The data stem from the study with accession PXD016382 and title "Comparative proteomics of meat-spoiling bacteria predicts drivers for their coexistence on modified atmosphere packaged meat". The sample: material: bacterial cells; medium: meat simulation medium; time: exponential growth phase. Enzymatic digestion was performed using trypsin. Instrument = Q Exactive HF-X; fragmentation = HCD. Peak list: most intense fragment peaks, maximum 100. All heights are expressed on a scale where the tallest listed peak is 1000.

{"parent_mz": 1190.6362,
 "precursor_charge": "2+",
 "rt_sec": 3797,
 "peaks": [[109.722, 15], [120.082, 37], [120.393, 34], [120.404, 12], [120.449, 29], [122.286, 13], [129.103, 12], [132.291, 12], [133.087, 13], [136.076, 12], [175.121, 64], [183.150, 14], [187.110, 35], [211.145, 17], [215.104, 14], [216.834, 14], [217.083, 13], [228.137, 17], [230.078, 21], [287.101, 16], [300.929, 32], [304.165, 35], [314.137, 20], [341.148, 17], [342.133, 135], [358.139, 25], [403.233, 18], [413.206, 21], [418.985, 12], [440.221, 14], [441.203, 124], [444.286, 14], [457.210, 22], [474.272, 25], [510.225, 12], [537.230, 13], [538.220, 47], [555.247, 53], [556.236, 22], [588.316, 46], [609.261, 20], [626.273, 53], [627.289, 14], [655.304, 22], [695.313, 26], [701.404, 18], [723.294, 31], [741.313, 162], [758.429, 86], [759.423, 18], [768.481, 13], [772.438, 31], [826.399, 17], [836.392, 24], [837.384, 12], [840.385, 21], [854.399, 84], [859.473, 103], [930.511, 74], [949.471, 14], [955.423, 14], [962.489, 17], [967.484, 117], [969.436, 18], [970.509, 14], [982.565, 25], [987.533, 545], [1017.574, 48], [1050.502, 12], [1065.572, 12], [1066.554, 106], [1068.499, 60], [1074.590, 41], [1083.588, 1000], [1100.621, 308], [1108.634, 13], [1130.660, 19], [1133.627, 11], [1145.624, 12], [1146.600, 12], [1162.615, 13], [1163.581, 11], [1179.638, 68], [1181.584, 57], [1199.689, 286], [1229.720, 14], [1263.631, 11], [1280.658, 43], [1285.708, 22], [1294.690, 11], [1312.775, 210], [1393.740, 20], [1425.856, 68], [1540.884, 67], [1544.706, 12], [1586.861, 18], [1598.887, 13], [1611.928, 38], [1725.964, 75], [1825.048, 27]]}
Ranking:
- DVPN[+0.9840]EVNADIIVIGATGLNAVER, probability 0.85
Modifications: deamidation on N4; Theoretical neutral mass: 2379.2282 Da; Protein match: Universal stress protein (KII88_08655, A0AB35G1F1); Species: Leuconostoc gelidum; Residues whose order the peaks leave open: D1-V2, P3-E5
Assigned peaks: 175.121 = y1 | 187.110 = a2 | 215.104 = b2 | 228.137 = internal LN | 304.165 = y2 | 342.133 = internal PN[+0.9840]E | 403.233 = y3 | 441.203 = internal VPN[+0.9840]E | 474.272 = y4 | 538.220 = b5-H2O | 555.247 = internal PN[+0.9840]EVN | 556.236 = b5 | 588.316 = y5 | 655.304 = b6 | 701.404 = y6 | 758.429 = y7 | 840.385 = b8 | 859.473 = y8 | 930.511 = y9 | 955.423 = b9 | 970.509 = y10-NH3 | 987.533 = y10 | 1068.499 = b10 | 1074.590 = y21-H2O²⁺ | 1083.588 = y21²⁺ | 1100.621 = y11 | 1163.581 = b11-H2O | 1181.584 = b11 | 1199.689 = y12 | 1263.631 = b12-NH3 | 1280.658 = b12 | 1312.775 = y13 | 1393.740 = b13 | 1425.856 = y14 | 1540.884 = y15 | 1611.928 = y16 | 1725.964 = y17 | 1825.048 = y18